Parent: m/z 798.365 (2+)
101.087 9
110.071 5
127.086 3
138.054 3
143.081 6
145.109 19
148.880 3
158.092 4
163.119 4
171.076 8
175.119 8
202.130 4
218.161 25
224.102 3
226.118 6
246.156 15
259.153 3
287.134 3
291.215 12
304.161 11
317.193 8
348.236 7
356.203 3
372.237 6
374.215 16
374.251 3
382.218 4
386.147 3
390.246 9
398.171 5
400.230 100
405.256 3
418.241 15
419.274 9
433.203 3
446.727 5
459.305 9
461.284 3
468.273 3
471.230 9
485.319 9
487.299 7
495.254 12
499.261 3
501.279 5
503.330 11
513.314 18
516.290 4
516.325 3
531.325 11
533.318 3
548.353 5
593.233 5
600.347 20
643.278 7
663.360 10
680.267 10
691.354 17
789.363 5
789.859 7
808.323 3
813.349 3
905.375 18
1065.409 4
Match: (+144.10)-TATLC(+57.02)PQSC(+57.02)EER, very strong
Molecular formula: C60[13C]3H106N19[15N]O24S2
Intensity explained: 60%
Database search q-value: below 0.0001
Organism: Homo sapiens
Residues whose order the peaks leave open: none
Peak identities:
m/z 400.23: b3-H2O+
m/z 218.16: a1+
m/z 145.11: cleaved tag
m/z 513.31: b4-H2O+
m/z 905.38: y7+
m/z 691.35: b5+
m/z 246.16: b1+
m/z 418.24: b3+
m/z 531.33: b4+
m/z 304.16: y2+
m/z 503.33: a4+
m/z 680.27: y5+
m/z 663.36: a5+
m/z 390.25: a3+
m/z 175.12: y1+
m/z 317.19: b2+
m/z 789.86: p-NH3++
m/z 226.12: internal PQ
m/z 789.36: p-H2O++
m/z 593.23: y4+
m/z 158.09: y1-NH3+
m/z 1065.41: y8+
m/z 433.20: y3+
m/z 386.15: internal C(+57.02)PQ
m/z 287.13: y2-NH3+
m/z 808.32: y6+

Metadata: The sample analysed here came from Homo sapiens. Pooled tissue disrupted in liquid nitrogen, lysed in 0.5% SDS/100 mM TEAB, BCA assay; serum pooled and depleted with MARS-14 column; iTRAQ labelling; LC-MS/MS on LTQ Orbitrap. Proteins were cut into peptides with trypsin. The peptide ions were fragmented by HCD; the mass spectrometer was LTQ Orbitrap.